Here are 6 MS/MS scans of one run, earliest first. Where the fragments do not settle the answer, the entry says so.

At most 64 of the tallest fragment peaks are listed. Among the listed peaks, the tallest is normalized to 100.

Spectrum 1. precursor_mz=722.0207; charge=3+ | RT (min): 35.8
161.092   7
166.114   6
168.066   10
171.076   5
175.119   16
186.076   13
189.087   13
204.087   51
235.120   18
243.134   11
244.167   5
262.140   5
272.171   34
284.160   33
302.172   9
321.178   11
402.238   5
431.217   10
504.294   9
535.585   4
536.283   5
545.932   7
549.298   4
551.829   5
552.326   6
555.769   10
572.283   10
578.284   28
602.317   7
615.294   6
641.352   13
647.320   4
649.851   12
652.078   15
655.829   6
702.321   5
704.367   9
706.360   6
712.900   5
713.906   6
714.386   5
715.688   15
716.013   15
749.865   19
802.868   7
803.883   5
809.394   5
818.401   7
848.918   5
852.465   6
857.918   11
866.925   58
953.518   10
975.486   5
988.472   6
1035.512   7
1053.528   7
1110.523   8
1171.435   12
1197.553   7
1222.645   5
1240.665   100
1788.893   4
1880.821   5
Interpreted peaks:
- y4+, 504.294
- y5+ +H, 641.352
- y5++, 321.178
- y9+, 1110.523
- y9++, 555.769
- y10+ +S, 1197.553
- y11++ +L, 655.829
- y12++ +T, 706.360
- y13++ +S, 749.865
- y14++ +H, 818.401
- y15++ +P, 866.925
- b2+ +ST, 189.087
- b3+ +L, 302.172
- b4+ +E, 431.217
- b10+, 1053.528
- y14-H2O++, 809.394
- y15-H2O++, 857.918
- b2-H2O+, 171.076
- b3-H2O+, 284.160
- b6-H2O+, 647.320
- b10-H2O+, 1035.512
- a2+, 161.092
- prec-H2O+++, 715.688
- prec-NH3+++, 716.013
- internal-PHSTL, 536.283
Matches: {"STLEPHSTLSPQEDHSNRK via the M+1 peak": "very high, 99%"}

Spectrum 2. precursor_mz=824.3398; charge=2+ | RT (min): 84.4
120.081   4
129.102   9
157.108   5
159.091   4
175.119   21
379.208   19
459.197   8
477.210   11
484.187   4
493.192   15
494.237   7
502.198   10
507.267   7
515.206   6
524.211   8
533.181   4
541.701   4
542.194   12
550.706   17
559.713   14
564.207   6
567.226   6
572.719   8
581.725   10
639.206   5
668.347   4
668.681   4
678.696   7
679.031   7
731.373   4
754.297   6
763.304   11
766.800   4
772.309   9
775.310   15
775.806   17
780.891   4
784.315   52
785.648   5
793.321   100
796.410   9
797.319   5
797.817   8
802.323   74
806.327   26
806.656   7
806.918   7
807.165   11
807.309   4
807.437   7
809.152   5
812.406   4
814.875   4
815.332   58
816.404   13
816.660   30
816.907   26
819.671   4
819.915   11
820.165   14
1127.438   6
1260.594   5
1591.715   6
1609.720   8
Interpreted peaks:
- y1+ +R, 175.119
- y3+ +GF, 379.208
- y4+ +D, 494.237
- b5+, 639.206
- y1-H2O+, 157.108
- y4-NH3+, 477.210
- prec-H2O++, 815.332
- Imm-F, 120.081
- Imm-W, 159.091
Matches: {"IAWDDEETRDGFR + a calcium ion in place of two protons (+37.947 Da) (site open)": "low, 40%"}

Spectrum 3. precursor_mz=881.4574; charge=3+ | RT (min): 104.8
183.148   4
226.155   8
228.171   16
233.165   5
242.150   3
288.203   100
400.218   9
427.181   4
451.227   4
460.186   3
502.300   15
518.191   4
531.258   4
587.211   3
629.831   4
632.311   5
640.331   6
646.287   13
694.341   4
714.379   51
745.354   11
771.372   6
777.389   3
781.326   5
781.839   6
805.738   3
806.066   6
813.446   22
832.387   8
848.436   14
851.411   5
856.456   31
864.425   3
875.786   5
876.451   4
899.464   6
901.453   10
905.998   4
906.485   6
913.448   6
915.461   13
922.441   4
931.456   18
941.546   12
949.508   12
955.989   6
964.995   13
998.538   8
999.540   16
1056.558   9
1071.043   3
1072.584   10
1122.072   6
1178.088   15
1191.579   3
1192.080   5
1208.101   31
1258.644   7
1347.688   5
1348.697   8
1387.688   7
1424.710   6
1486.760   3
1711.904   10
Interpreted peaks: none made
Matches: no peptide assigned

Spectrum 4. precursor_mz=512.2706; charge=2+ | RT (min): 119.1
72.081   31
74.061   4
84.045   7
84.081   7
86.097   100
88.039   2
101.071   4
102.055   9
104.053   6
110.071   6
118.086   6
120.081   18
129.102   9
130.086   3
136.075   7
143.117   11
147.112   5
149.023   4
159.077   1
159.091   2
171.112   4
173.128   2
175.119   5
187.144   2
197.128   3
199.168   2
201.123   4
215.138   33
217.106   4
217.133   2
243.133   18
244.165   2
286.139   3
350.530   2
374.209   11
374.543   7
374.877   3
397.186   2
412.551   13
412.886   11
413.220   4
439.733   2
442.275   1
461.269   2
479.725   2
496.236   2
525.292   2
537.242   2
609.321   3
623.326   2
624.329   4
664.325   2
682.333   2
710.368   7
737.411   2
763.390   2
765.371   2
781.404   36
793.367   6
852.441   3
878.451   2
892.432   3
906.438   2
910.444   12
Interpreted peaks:
- y1+ +V, 118.086
- y4+ +NE(na)L, 496.236
- y5+ +I, 609.321
- y6+ +T, 710.368
- y7+ +A, 781.404
- y8+ +E, 910.444
- b2+ +LE, 243.133
- b7+, 793.367
- y7-H2O+, 763.390
- y8-H2O+, 892.432
- b6-H2O+, 624.329
- a2+, 215.138
- a7+, 765.371
- Imm-V, 72.081
- Imm-T, 74.061
- Imm-E-H2O, 84.045
- Imm-L/I, 86.097
- Imm-E, 102.055
Matches: {"LEATINELV with a sodium ion in place of a proton (+21.982 Da) (unlocalised)": "high, 90%"}

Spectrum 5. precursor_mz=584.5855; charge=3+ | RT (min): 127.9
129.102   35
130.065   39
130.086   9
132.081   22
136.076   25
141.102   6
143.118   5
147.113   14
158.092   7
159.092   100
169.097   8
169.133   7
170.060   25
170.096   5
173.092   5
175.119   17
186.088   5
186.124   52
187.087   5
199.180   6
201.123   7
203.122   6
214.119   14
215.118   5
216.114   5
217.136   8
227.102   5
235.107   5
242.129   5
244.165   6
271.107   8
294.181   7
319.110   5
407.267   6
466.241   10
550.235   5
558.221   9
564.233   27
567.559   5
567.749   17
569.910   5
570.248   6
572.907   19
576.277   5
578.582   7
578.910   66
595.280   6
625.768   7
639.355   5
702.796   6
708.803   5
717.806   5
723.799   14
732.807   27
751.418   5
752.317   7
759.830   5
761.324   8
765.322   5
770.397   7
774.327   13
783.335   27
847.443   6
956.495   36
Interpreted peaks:
- y1+ +R, 175.119
- y4+ +FSG, 466.241
- y5+ +E, 595.280
- y7+ +GM, 783.335
- y13++, 732.807
- y1-NH3+, 158.092
- y7-H2O+, 765.322
- y13-H2O++, 723.799
- y14-H2O++, 774.327
- prec-H2O+++, 578.582
- prec-NH3+++, 578.910
- Imm-W, 159.092
Matches: {"WTSQDSLLGMEFSGR with a calcium ion in place of two protons (+37.947 Da); the site is not settled": "low, 40%"}

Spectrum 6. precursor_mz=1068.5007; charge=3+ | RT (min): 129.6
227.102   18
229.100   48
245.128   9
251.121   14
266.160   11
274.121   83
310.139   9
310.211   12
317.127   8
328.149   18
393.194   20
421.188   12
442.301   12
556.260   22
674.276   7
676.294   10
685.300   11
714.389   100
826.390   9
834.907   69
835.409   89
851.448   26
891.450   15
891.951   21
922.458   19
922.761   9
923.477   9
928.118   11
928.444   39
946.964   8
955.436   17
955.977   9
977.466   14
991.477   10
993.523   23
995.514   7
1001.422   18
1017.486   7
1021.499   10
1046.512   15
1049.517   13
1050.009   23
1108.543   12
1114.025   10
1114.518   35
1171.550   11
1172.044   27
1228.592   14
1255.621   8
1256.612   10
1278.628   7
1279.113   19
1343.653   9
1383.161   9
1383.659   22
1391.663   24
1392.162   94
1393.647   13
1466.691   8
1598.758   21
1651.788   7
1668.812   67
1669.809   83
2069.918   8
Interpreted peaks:
- y6+, 714.389
- y7+ +H, 851.448
- y9+ +AA, 993.523
- y10+ +D, 1108.543
- y11+ +F, 1255.621
- y12+ +Q, 1383.659
- y15+ +PST, 1668.812
- y15++, 834.907
- y16++ +I, 891.450
- y17++ +Q(deam), 955.977
- y18++ +M, 1021.499
- y19++ +G, 1050.009
- y20++ +E, 1114.518
- y21++ +D, 1172.044
- y22++ +L, 1228.592
- y23++ +T, 1279.113
- y25++ +PE, 1392.162
- y26+++ +F, 977.466
- b3+ +AAM, 274.121
- b4+ +F, 421.188
- y13-H2O+, 1466.691
- y15-NH3+, 1651.788
- y15-NH3++, 826.390
- y17-H2O++, 946.964
- y25-H2O++, 1383.161
- a4+, 393.194
- internal-PE, 227.102
- internal-FP, 245.128
- internal-PET-H2O, 310.139
- internal-PET, 328.149
- internal-PETLD, 556.260
- internal-PSTQFD, 676.294
- internal-PETLDE, 685.300
- y15++ isotope, 835.409
- y16++ isotope, 891.951
- y15+ isotope, 1669.809
Matches: {"AAMFPETLDEGMQ(deam)IPSTQFDAAHPTNVQR": "low, 50%", "AAMFPETLDEGMQIPSTQ(deam)FDAAHPTNVQR": "low, 45%"}

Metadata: Organisms in this study: Homo sapiens and Mus musculus. The peptides result from digestion with trypsin. The spectra were recorded on Q Exactive.